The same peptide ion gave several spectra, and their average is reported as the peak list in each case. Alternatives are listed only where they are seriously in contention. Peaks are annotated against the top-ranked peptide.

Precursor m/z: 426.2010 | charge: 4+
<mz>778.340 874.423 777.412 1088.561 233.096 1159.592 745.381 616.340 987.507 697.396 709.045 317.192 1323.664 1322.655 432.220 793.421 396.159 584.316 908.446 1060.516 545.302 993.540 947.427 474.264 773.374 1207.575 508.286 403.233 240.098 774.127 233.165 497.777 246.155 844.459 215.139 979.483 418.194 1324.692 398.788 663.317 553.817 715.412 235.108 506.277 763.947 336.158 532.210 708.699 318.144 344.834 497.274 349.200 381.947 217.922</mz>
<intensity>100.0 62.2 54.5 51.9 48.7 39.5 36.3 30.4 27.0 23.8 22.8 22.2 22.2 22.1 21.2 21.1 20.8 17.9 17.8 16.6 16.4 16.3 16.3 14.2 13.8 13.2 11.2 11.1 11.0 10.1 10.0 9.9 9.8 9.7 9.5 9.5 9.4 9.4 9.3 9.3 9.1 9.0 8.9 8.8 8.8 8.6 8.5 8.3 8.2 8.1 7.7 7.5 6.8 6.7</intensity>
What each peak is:
* 233.10 = b2
* 246.16 = y2
* 317.19 = y3
* 318.14 = int. YAT-H2O
* 336.16 = int. YAT
* 432.22 = y4
* 545.30 = y5
* 616.34 = y6
* 745.38 = y7
* 874.42 = y8
* 987.51 = y9
* 1088.56 = y10
* 1159.59 = y11
* 1322.66 = y12
* 1323.66 = y12 13C
Likeliest peptide: MTM[Oxidation]YATLEEAIDAAR
Estimated probability: 0.80
Next best: M[Oxidation]TMYATLEEAIDAAR - 0.15
These differ only in where the modification sits.
Organism: Escherichia coli

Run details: The biological material was derived from Escherichia coli. Spectra were acquired by HCD fragmentation.